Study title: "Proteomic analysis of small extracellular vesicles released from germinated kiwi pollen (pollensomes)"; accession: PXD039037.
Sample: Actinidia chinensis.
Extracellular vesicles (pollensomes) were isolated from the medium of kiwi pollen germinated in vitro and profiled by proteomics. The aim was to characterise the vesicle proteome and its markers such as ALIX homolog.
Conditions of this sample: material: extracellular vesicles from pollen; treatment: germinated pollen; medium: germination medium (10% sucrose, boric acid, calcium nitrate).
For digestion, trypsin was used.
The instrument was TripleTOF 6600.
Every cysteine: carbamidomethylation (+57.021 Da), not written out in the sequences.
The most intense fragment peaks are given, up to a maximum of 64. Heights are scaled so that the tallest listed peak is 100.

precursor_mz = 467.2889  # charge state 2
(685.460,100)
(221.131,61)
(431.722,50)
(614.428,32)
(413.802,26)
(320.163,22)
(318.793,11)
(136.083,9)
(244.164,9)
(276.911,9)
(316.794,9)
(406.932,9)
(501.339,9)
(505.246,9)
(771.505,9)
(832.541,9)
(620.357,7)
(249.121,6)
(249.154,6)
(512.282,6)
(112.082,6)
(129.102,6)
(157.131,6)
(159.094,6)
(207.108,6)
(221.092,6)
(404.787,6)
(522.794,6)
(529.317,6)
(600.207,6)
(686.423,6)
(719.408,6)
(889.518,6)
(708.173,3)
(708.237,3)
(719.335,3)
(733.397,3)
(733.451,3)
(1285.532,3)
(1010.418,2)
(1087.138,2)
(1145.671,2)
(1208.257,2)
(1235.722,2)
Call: TFALGVVVK - 90%
Mods: none | Mass error: -6.7 ppm | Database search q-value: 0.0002 | Observed mass: 932.563 Da
Explained peaks: 501.34 y(5), 614.43 y(6), 685.46 y(7), 832.54 y(8), 249.12 b(2), 320.16 b(3), 129.10 y(1)-H2O, 221.13 a(2)